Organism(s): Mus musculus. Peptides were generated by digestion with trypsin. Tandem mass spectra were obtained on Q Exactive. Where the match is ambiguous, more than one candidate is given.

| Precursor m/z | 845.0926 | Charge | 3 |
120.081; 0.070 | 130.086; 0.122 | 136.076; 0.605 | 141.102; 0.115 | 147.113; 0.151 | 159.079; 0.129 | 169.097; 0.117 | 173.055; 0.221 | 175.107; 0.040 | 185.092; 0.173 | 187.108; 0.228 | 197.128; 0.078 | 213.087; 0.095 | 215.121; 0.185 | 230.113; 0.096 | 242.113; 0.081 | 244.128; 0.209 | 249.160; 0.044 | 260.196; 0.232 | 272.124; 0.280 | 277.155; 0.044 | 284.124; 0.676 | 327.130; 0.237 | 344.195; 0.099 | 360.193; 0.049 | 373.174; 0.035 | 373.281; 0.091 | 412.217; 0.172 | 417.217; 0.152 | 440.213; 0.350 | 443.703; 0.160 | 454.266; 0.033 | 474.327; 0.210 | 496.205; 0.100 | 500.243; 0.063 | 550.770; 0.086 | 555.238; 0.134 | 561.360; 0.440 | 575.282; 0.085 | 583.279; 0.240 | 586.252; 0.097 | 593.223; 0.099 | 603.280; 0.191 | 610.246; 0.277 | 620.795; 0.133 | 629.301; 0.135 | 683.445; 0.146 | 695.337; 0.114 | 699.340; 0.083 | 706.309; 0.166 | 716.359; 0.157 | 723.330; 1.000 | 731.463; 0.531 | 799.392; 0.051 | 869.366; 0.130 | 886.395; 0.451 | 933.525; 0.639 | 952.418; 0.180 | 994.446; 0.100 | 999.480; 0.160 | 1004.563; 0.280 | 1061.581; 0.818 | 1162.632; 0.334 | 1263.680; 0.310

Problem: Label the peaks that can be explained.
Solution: 147.113: y1 +K, 260.196: y2 +L, 373.281: y3 +I, 474.327: y4 +T, 561.360: y5 +S, 731.463: y7 +GI, 933.525: y9 +SD, 1004.563: y10 +A, 1061.581: y11 +G, 1162.632: y12 +T, 1263.680: y13 +T, 173.055: b2 +DG, 272.124: b3 +V, 440.213: b5 +PA, 555.238: b6 +D, 994.446: b10, 130.086: y1-NH3, 244.128: a3, 412.217: a5, 141.102: internal-PA-CO, 169.097: internal-PA, 185.092: internal-DP-CO, 197.128: internal-VP, 213.087: internal-DP, 230.113: internal-TGA, 249.160: internal-IY-CO, 277.155: internal-IY, 284.124: internal-PAD, 327.130: internal-PDN, 373.174: internal-SDGI, 496.205: internal-PADPD, 603.280: internal-PDNIY, 610.246: internal-PADPDN, 716.359: internal-PDNIYL, 136.076: immonium Y

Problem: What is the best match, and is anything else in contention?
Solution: DGVPADPDNIYLTTGASDGISTILK
Posterior probability: 99%

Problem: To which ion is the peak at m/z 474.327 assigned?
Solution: m/z 474.327 = y4; the last 4 residues (TILK), charge 1+.